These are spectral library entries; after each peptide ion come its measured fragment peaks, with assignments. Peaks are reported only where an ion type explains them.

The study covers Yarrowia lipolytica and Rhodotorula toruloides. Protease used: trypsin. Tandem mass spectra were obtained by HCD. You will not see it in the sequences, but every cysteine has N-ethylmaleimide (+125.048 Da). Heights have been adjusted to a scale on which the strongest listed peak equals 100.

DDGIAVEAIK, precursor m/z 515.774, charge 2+
peak 129.102 4 = y1-H2O
peak 130.086 3 = y1-NH3
peak 143.118 10 = internal GI-CO
peak 147.113 7 = y1
peak 171.113 8 = internal GI
peak 201.123 5 = internal VE-CO
peak 203.066 11 = a2
peak 229.118 2 = internal VE
peak 231.061 22 = b2
peak 260.197 5 = y2
peak 270.072 3 = b3-H2O
peak 286.140 3 = internal DGI
peak 288.083 39 = b3
peak 300.156 4 = internal AVE
peak 331.234 5 = y3
peak 371.193 10 = internal AVEA
peak 373.172 13 = a4
peak 401.166 6 = b4
peak 444.209 2 = a5
peak 460.277 7 = y4
peak 472.207 2 = b5
peak 559.346 16 = y5
peak 630.383 100 = y6
peak 743.467 8 = y7
peak 800.486 29 = y8
Certainty: 0.99

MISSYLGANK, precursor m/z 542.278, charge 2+
peak 129.102 2 = y1-H2O
peak 201.123 2 = internal IS
peak 217.137 79 = a2
peak 245.132 16 = b2
peak 261.155 4 = y2
peak 320.124 2 = internal SSY-H2O
peak 332.163 2 = b3
peak 332.196 1 = y3
peak 338.135 2 = internal SSY
peak 389.214 9 = y4
peak 401.185 1 = b4-H2O
peak 502.299 7 = y5
peak 533.273 3 = precursor-H2O++
peak 665.361 7 = y6
peak 752.392 10 = y7
peak 821.415 3 = y8-H2O
peak 822.399 2 = y8-NH3
peak 839.424 100 = y8
peak 934.496 1 = y9-H2O
peak 952.507 11 = y9
Certainty: 0.99

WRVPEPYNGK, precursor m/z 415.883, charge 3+
peak 129.101 9 = y1-H2O
peak 136.075 8 = Imm-Y
peak 147.112 10 = y1
peak 159.091 17 = Imm-W
peak 204.133 10 = y2
peak 221.631 4 = b3++
peak 227.102 6 = internal PE
peak 233.127 8 = internal PY-CO
peak 261.121 7 = internal PY
peak 261.643 3 = b4-NH3++
peak 270.157 6 = b4++
peak 289.650 42 = y5++
peak 301.151 6 = y3-NH3
peak 318.176 27 = y3
peak 326.164 38 = b2-NH3
peak 334.678 4 = b5++
peak 343.187 25 = b2
peak 375.165 9 = internal PYN
peak 410.210 5 = precursor-NH3+++
peak 414.261 14 = a3
peak 425.228 6 = b3-NH3
peak 432.187 5 = internal PYNG
peak 442.255 67 = b3
peak 464.215 5 = y4-NH3
peak 481.240 24 = y4
peak 482.271 13 = internal RVPE
peak 521.277 13 = y9-H2O++
peak 530.282 12 = y9++
peak 561.265 4 = y5-NH3
peak 578.293 100 = y5
peak 640.356 15 = a5
peak 668.350 33 = b5
peak 689.326 8 = y6-H2O
Certainty: 0.99